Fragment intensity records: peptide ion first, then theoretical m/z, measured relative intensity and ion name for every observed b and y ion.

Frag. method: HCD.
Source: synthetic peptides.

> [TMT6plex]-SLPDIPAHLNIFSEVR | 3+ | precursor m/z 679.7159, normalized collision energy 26
274.187 17 y2
430.286 4 b2
530.803 35 b8++
557.804 22 y9++
587.345 26 b9++
637.330 13 y5
641.849 35 y11++
642.366 100 b4
644.367 17 b10++
698.391 96 y12++
700.909 13 b11++
750.414 9 y6
755.450 30 b5
864.457 30 y7
882.480 13 b14++
923.540 17 b7
977.541 22 y8
1114.600 9 y9
1185.637 4 y10

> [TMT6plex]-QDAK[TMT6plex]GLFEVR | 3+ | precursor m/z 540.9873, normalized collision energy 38
120.081 6 Imm-F
175.119 40 y1
274.187 94 y2
358.229 9 b1
403.230 2 y3
451.279 7 b4++
473.256 32 b2
479.790 18 b5++
536.332 38 b6++
539.335 3 y7++
544.293 3 b3
550.298 3 y4
574.853 46 y8++
609.866 33 b7++
632.367 9 y9++
663.382 2 y5
674.387 100 b8++
720.404 5 y6
723.922 19 b9++

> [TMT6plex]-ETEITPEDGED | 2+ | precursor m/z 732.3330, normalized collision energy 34
134.045 3 y1
263.087 4 y2
320.109 2 y3
359.213 7 b1
435.136 4 y4
460.260 5 b2
564.178 1 y5
589.303 50 b3
661.231 34 y6
702.387 59 b4
762.279 5 y7
803.435 100 b5
1029.530 13 b7
1144.557 9 b8
1201.579 5 b9

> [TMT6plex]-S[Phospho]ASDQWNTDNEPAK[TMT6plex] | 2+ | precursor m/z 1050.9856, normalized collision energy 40
376.276 51 y1
447.313 9 y2
544.366 100 y3
670.265 6 b4
673.408 9 y4
787.451 16 y5
798.323 4 b5
902.478 7 y6
1003.526 5 y7
1117.569 5 y8
1303.648 1 y9
1431.707 2 y10

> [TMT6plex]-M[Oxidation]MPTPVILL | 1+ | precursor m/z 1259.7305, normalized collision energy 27
377.206 28 b1
508.246 74 b2
554.391 17 y5
605.299 8 b3
706.347 100 b4
752.492 32 y7
883.532 28 y8
902.468 79 b6
1015.552 95 b7
1128.636 83 b8

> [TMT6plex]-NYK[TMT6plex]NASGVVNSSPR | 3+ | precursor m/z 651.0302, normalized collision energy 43
175.119 45 y1
272.172 43 y2
344.213 62 b1
359.204 14 y3
432.771 17 b3++
446.236 18 y4
489.792 34 b4++
507.276 20 b2
525.311 24 b5++
560.279 20 y5
568.827 32 b6++
597.338 100 b7++
646.872 62 b8++
659.347 18 y6
696.406 18 b9++
722.907 6 y12++
753.427 16 b10++
758.416 5 y7
796.943 3 b11++
804.439 8 y13++
815.437 15 y8
888.986 8 b13++
902.469 18 y9
973.506 13 y10
1049.614 1 b5
1087.549 14 y11
1136.646 3 b6
1193.668 2 b7

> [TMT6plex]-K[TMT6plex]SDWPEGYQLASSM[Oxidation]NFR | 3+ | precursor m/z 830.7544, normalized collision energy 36
175.119 7 y1
292.136 1 y4++
294.218 1 b1++
322.187 2 y2
337.734 2 b2++
395.247 100 b3++
436.230 2 y3
488.287 15 b4++
536.813 5 b5++
587.428 3 b1
601.335 16 b6++
629.845 18 b7++
670.298 1 y5
711.377 13 b8++
757.330 4 y6
775.406 22 b9++
789.487 22 b3
828.367 7 y7
831.948 6 b10++
867.467 5 b11++
910.983 1 b12++
941.451 5 y8
975.566 8 b4
1069.510 2 y9
1201.662 2 b6
1258.683 3 b7
1289.594 2 y11
1421.747 2 b8
1515.690 1 y13

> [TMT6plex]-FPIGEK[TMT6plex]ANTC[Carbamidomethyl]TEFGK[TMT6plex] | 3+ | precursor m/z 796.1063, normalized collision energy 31
376.276 9 y1
377.239 58 b1
433.297 11 y2
474.291 2 b2
565.852 5 b6++
580.366 14 y3
587.375 7 b3
601.371 7 b7++
644.397 3 b4
658.392 9 b8++
708.916 5 b9++
709.408 11 y4
773.440 6 b5
788.932 6 b10++
807.440 9 y10++
810.456 9 y5
839.455 4 b11++
871.961 2 y11++
900.472 12 y12++
903.977 12 b12++
957.014 4 y13++
970.487 8 y6
977.511 6 b13++
1005.540 100 y14++
1071.534 7 y7
1185.577 5 y8
1256.614 5 y9